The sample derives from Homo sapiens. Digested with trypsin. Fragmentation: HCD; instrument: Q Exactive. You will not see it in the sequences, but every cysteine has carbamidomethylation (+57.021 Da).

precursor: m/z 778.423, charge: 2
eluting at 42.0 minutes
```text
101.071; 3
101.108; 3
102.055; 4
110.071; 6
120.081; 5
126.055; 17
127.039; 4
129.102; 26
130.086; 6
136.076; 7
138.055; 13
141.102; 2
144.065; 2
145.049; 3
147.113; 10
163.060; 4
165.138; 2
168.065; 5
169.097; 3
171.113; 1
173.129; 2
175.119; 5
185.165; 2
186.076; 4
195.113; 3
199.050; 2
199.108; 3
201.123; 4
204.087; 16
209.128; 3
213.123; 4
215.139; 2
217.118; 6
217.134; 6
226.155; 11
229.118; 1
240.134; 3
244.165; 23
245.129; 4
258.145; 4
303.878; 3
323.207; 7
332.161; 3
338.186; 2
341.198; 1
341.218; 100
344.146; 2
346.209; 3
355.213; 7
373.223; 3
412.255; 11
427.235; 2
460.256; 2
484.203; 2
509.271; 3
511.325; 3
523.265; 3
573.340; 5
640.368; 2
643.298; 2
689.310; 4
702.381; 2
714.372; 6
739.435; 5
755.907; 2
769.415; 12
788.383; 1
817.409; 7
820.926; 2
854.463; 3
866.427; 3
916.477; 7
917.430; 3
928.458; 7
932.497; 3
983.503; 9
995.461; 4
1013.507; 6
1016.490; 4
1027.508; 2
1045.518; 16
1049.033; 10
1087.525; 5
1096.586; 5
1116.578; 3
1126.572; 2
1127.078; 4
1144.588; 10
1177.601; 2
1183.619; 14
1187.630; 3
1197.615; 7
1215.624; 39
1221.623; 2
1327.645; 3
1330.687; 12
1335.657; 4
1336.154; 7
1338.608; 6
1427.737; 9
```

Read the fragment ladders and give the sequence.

Precursor m/z 778.423, charge 2+, neutral mass 1554.831 Da.

y-ion series, C-terminus onward, starting at 19.018 (water plus a proton):
y1 147.113: +128.095 = K
y2 244.165: +97.052 = P
y3 341.218: +97.053 = P
y4 412.255: +71.037 = A
y5 511.325: +99.070 = V
y6 640.368: +129.043 = E
y7 739.435: +99.067 = V
y8 854.463: +115.028 = D
y9 983.503: +129.040 = E
y10 1096.586: +113.083 = L/I
y11 1183.619: +87.033 = S
y12 1330.687: +147.068 = F
y13 1427.737: +97.050 = P
Gap between the last y ion and the whole peptide (MH+): 128.10 = K

b series (read from the N-terminus; start 1.007, a proton):
b2 226.155: +225.148 = possibly K + P
b3 373.223: +147.068 = F
b4 460.256: +87.033 = S
b5 573.340: +113.084 = L/I
b6 702.381: +129.041 = E
b7 817.409: +115.028 = D
b8 916.477: +99.068 = V
b9 1045.518: +129.041 = E
b10 1144.588: +99.070 = V
b11 1215.624: +71.036 = A
(MH+ - H2O) less the final b ion: 322.20 = an unresolved gap

Sequence matched: KPFSIEDVEVAPPK (theoretical mass 1554.829 Da). The masses do not tell L from I, so that choice is not read from the ladders.

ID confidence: 99%
Peaks accounted for:
y3 341.22
b11 1215.62
y1-H2O 129.10
y2 244.17
b9 1045.52
y11 1183.62
y12 1330.69
precursor-H2O++ 769.42
b2 226.16
y4 412.26
y1 147.11
b10 1144.59
y9 983.50
y13 1427.74
b7 817.41
b3-H2O 355.21
b8 916.48
b11-H2O 1197.62
y3-H2O 323.21
y13++ 714.37
int. PF-CO 217.13
y1-NH3 130.09
imm(F) 120.08
y10 1096.59
b5 573.34
y7 739.44
int. SI 201.12
int. PFSIED 689.31
int. PF 245.13
imm(E) 102.06
b3 373.22
int. PFS 332.16
b9++ 523.27
b2-NH3 209.13
int. AP 169.10
y8 854.46
a1 101.11
y5 511.33
int. PP 195.11
a11 1187.63
b10-H2O 1126.57
int. EDV 344.15
int. SI-CO 173.13
y6 640.37
b9-H2O 1027.51
b6 702.38
int. AP-CO 141.10
b4 460.26
int. VA 171.11
int. VE 229.12